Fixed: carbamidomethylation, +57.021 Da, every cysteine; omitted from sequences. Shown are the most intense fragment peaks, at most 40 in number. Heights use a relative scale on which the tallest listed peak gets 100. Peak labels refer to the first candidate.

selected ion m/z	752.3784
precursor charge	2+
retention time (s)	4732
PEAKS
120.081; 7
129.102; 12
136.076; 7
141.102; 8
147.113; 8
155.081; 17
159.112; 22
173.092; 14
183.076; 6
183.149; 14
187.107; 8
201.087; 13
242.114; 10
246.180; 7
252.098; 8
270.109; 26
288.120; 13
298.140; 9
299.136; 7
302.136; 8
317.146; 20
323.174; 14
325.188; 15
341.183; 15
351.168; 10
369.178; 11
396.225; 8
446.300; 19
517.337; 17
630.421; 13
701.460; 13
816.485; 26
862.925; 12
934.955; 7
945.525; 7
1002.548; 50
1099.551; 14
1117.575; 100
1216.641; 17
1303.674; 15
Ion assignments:
* 147.11 = y1
* 246.18 = y2
* 446.30 = y4
* 517.34 = y5
* 630.42 = y6
* 701.46 = y7
* 816.49 = y8
* 945.53 = y9
* 1002.55 = y10
* 1117.58 = y11
* 1216.64 = y12
* 1303.67 = y13
* 201.09 = b2
* 288.12 = b3
* 129.10 = y1-18
* 1099.55 = y11-18
* 183.08 = b2-18
* 270.11 = b3-18
* 369.18 = b4-18
* 173.09 = a2
* 159.11 = internal SV-28
* 187.11 = internal SV
* 302.14 = internal SVD
Proposed sequence: EASVDGEDALASLVK 0.99
PTMs: none
Precursor error: -2.8 ppm
Share of listed intensity explained: 70%
Bonds covered: 12 of 14
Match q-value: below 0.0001
From protein: Arginine decarboxylase (TGME49_280700, A0A125YK43)
Location: 1020-1034
Taxon: Toxoplasma gondii
Order not shown by the fragments: E1-A2, S12-L13

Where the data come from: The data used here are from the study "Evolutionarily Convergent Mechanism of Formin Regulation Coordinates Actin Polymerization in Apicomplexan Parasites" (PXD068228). Species sampled: Toxoplasma gondii ME49. Sample conditions: strain: ME49; extract: in-gel tryptic digest. Proteolysis: trypsin. MS used: Orbitrap Eclipse.